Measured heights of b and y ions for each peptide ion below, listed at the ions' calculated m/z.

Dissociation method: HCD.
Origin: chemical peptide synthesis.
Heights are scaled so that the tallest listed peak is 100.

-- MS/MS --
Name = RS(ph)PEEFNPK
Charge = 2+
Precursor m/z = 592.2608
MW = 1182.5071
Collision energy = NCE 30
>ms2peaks
Mz:147.11 | height:12 | ion:y1+; Mz:244.17 | height:100 | ion:y2+; Mz:324.11 | height:72 | ion:b2+
Mz:358.21 | height:11 | ion:y3+; Mz:430.71 | height:2 | ion:y7++; Mz:505.28 | height:15 | ion:y4+
Mz:550.20 | height:12 | ion:b4+; Mz:634.32 | height:7 | ion:y5+; Mz:679.24 | height:27 | ion:b5+
Mz:763.36 | height:2 | ion:y6+; Mz:826.31 | height:18 | ion:b6+; Mz:860.41 | height:64 | ion:y7+
Mz:940.36 | height:83 | ion:b7+; Mz:1037.41 | height:5 | ion:b8+

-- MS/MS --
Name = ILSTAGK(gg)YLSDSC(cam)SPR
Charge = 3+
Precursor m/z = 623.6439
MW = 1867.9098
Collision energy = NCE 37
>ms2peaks
Mz:175.12 | height:27 | ion:y1+; Mz:227.18 | height:28 | ion:b2+; Mz:272.17 | height:17 | ion:y2+
Mz:359.20 | height:12 | ion:y3+; Mz:393.23 | height:8 | ion:b7++; Mz:519.23 | height:8 | ion:y4+
Mz:606.27 | height:71 | ion:y5+; Mz:721.29 | height:34 | ion:y6+; Mz:808.33 | height:100 | ion:y7+
Mz:921.41 | height:66 | ion:y8+; Mz:1084.47 | height:73 | ion:y9+; Mz:1326.61 | height:7 | ion:y10+
Mz:1383.63 | height:5 | ion:y11+

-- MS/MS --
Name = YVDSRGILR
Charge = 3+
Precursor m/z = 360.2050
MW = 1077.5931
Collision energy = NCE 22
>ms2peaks
Mz:175.12 | height:1 | ion:y1+; Mz:263.14 | height:4 | ion:b2+; Mz:351.22 | height:40 | ion:y6++
Mz:408.74 | height:100 | ion:y7++; Mz:458.27 | height:53 | ion:y8++

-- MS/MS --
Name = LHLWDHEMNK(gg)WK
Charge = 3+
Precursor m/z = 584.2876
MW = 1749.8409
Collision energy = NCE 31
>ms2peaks
Mz:147.11 | height:15 | ion:y1+; Mz:251.15 | height:89 | ion:b2+; Mz:333.19 | height:13 | ion:y2+
Mz:364.23 | height:13 | ion:b3+; Mz:401.70 | height:14 | ion:b6++; Mz:466.22 | height:20 | ion:b7++
Mz:543.76 | height:21 | ion:y7++; Mz:575.33 | height:11 | ion:y3+; Mz:601.27 | height:16 | ion:y8++
Mz:665.34 | height:10 | ion:b5+; Mz:689.37 | height:18 | ion:y4+; Mz:694.31 | height:38 | ion:y9++
Mz:750.86 | height:100 | ion:y10++; Mz:802.40 | height:7 | ion:b6+; Mz:819.39 | height:17 | ion:y11++
Mz:820.41 | height:39 | ion:y5+; Mz:931.44 | height:4 | ion:b7+; Mz:949.46 | height:22 | ion:y6+
Mz:1201.54 | height:7 | ion:y8+

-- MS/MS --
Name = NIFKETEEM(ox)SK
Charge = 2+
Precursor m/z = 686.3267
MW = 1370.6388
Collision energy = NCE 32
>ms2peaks
Mz:147.11 | height:11 | ion:y1+; Mz:228.13 | height:100 | ion:b2+; Mz:234.14 | height:24 | ion:y2+
Mz:375.20 | height:30 | ion:b3+; Mz:381.18 | height:16 | ion:y3+; Mz:499.23 | height:24 | ion:y8++
Mz:503.30 | height:2 | ion:b4+; Mz:510.22 | height:17 | ion:y4+; Mz:572.76 | height:56 | ion:y9++
Mz:629.31 | height:10 | ion:y10++; Mz:632.34 | height:12 | ion:b5+; Mz:639.27 | height:12 | ion:y5+
Mz:733.39 | height:3 | ion:b6+; Mz:740.31 | height:40 | ion:y6+; Mz:862.43 | height:4 | ion:b7+
Mz:869.36 | height:71 | ion:y7+; Mz:991.47 | height:4 | ion:b8+; Mz:997.45 | height:46 | ion:y8+
Mz:1138.51 | height:2 | ion:b9+; Mz:1144.52 | height:62 | ion:y9+; Mz:1225.54 | height:1 | ion:b10+

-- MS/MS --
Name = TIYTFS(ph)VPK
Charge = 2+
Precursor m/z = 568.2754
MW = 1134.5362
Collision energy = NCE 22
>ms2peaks
Mz:147.11 | height:1 | ion:y1+; Mz:215.14 | height:51 | ion:b2+; Mz:244.17 | height:6 | ion:y2+
Mz:343.23 | height:2 | ion:y3+; Mz:378.20 | height:6 | ion:b3+; Mz:461.21 | height:14 | ion:y7++
Mz:479.25 | height:2 | ion:b4+; Mz:510.23 | height:1 | ion:y4+; Mz:517.75 | height:2 | ion:y8++
Mz:657.30 | height:4 | ion:y5+; Mz:758.35 | height:15 | ion:y6+; Mz:921.41 | height:100 | ion:y7+

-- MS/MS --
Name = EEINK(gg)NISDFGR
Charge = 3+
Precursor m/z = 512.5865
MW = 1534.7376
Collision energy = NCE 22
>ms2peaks
Mz:232.14 | height:3 | ion:y2+; Mz:259.09 | height:6 | ion:b2+; Mz:291.14 | height:5 | ion:y5++
Mz:347.68 | height:4 | ion:y6++; Mz:372.18 | height:1 | ion:b3+; Mz:379.21 | height:15 | ion:y3+
Mz:404.70 | height:2 | ion:y7++; Mz:421.70 | height:2 | ion:b6++; Mz:478.25 | height:4 | ion:b7++
Mz:494.24 | height:30 | ion:y4+; Mz:525.77 | height:6 | ion:y8++; Mz:581.27 | height:100 | ion:y5+
Mz:582.79 | height:14 | ion:y9++; Mz:639.33 | height:15 | ion:y10++; Mz:694.35 | height:10 | ion:y6+
Mz:703.85 | height:1 | ion:y11++; Mz:728.36 | height:1 | ion:b5+; Mz:808.39 | height:6 | ion:y7+
Mz:842.40 | height:4 | ion:b6+

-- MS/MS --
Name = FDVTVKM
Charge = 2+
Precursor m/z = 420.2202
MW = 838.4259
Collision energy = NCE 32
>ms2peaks
Mz:150.06 | height:17 | ion:y1+; Mz:263.10 | height:55 | ion:b2+; Mz:278.15 | height:100 | ion:y2+
Mz:362.17 | height:3 | ion:b3+; Mz:377.22 | height:17 | ion:y3+; Mz:463.22 | height:4 | ion:b4+
Mz:478.27 | height:27 | ion:y4+; Mz:577.34 | height:25 | ion:y5+; Mz:692.36 | height:25 | ion:y6+

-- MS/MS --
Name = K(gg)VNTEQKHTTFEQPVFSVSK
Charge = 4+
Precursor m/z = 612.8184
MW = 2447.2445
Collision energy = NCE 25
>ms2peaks
Mz:147.11 | height:2 | ion:y1+; Mz:234.14 | height:4 | ion:y2+; Mz:284.16 | height:4 | ion:y5++
Mz:333.21 | height:1 | ion:y3+; Mz:342.21 | height:4 | ion:b2+; Mz:382.22 | height:64 | ion:y7++
Mz:420.25 | height:8 | ion:y4+; Mz:456.26 | height:2 | ion:b3+; Mz:476.91 | height:2 | ion:b11+++
Mz:519.93 | height:14 | ion:b12+++; Mz:562.61 | height:74 | ion:b13+++; Mz:567.31 | height:63 | ion:y5+
Mz:584.31 | height:2 | ion:y10++; Mz:590.81 | height:2 | ion:b9++; Mz:594.96 | height:11 | ion:b14+++
Mz:627.99 | height:5 | ion:b15+++; Mz:641.33 | height:6 | ion:b10++; Mz:666.38 | height:14 | ion:y6+
Mz:686.35 | height:2 | ion:b5+; Mz:714.87 | height:9 | ion:b11++; Mz:763.43 | height:100 | ion:y7+
Mz:779.39 | height:43 | ion:b12++; Mz:843.42 | height:84 | ion:b13++; Mz:891.49 | height:3 | ion:y8+
Mz:941.48 | height:4 | ion:b15++; Mz:942.50 | height:3 | ion:b7+

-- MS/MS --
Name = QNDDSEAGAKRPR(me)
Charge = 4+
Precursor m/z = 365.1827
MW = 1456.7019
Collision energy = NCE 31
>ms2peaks
Mz:189.13 | height:6 | ion:y1+; Mz:233.49 | height:3 | ion:y6+++; Mz:257.16 | height:5 | ion:y7+++
Mz:285.70 | height:5 | ion:y4++; Mz:286.19 | height:10 | ion:y2+; Mz:321.21 | height:6 | ion:y5++
Mz:349.72 | height:60 | ion:y6++; Mz:358.14 | height:2 | ion:b3+; Mz:385.24 | height:100 | ion:y7++
Mz:449.76 | height:21 | ion:y8++; Mz:473.16 | height:3 | ion:b4+; Mz:493.28 | height:18 | ion:y9++
Mz:550.79 | height:3 | ion:y10++; Mz:560.19 | height:3 | ion:b5+